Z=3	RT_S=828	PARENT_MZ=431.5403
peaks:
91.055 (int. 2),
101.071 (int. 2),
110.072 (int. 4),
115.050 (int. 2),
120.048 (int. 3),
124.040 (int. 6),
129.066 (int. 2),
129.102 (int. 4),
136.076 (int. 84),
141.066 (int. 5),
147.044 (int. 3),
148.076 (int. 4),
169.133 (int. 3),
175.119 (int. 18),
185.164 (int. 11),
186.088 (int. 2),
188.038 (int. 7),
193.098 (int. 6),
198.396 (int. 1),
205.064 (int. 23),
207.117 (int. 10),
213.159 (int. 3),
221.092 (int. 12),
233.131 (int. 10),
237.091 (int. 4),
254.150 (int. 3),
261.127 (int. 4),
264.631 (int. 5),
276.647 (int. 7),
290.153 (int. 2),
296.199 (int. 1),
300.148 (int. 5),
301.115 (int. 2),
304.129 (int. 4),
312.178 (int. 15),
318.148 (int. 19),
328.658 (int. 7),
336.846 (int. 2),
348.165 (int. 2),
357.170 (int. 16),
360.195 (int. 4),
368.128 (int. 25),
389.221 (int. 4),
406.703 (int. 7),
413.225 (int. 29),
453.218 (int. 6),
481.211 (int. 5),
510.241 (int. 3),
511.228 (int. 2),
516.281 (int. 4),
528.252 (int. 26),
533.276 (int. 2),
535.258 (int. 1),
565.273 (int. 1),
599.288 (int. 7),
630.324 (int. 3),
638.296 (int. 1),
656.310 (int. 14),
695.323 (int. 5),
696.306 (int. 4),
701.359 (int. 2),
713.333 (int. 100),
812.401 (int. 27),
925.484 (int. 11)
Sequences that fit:
* YGM[Oxidation]LVGGADTHR	confident
Modifications: oxidation on M3
Theoretical neutral mass: 1291.5979 Da
Backbone bonds with an ion: 11 of 11
Protein: Nicotinate-nucleotide pyrophosphorylase [carboxylating] (SMACR_12623, A0A8S8ZML3)
Residues: 137-148
Matched peaks: y7 = 713.333; Imm-Y = 136.076; y3 = 413.225; y8 = 812.401; y4 = 528.252; b3 = 368.128; int. GM[Oxidation] = 205.064; int. GM[Oxidation]L = 318.148; y1 = 175.119; y7^2+ = 357.170; y2 = 312.178; y6 = 656.310; b2 = 221.092; int. LV-CO = 185.164; y9 = 925.484; y3^2+ = 207.117; int. M[Oxidation]L-CO = 233.131; y5 = 599.288; y8^2+ = 406.703; y6^2+ = 328.658; a2 = 193.098; a4 = 453.218; y7-H2O = 695.323; b4 = 481.211; y4^2+ = 264.631; y5^2+ = 300.148; Imm-H = 110.072; b3-CH4SO = 304.129; y7-NH3 = 696.306; int. M[Oxidation]L = 261.127; b5-CH4SO = 516.281; int. M[Oxidation]LV = 360.195; b7-CH4SO = 630.324; int. LV = 213.159; y4-H2O = 510.241; y4-NH3 = 511.228; y7-H2O^2+ = 348.165; int. GG = 115.050; int. GA-CO = 101.071; int. GGAD = 301.115; int. GGA = 186.088; int. GA = 129.066; y11-CH4SO^2+ = 533.276; b8-CH4SO = 701.359; y6-H2O = 638.296; y11^2+ = 565.273

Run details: Species: Sordaria macrospora. Sample conditions: strain: R19027 (wild type); genotype: wild type; genome: PRJNA391581; material: mycelium; time: 7 days; medium: BMM liquid medium; method: trypsin digestion, pH 8. Peptides were produced with trypsin as the protease.